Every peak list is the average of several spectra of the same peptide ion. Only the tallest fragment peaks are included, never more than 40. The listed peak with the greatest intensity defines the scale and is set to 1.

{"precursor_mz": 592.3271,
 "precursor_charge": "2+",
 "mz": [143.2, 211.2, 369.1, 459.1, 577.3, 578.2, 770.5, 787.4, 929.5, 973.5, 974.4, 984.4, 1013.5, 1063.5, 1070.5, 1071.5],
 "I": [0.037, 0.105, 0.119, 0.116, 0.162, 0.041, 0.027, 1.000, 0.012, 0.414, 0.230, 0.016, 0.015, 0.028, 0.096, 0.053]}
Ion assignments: y5 577.3, y7 787.4, y9 973.5, y10 1070.5, b2 211.2, y4-17 459.1, y7-17 770.5, a4 369.1, y5 M+1 578.2, y9 M+1 974.4, y10 M+1 1071.5
Possible sequences:
1. LPDAPLTPGFR [0.90]
Mods: none
Calculated mass: 1182.6397 Da
Cleavages seen: 4 of 10
Residues whose order the peaks leave open: D3-A4, P5-L6, T7-R11

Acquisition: Taxonomy: Zea mays. Fragmentation: HCD. Fragments were measured at unit resolution, so match them within 0.5 m/z.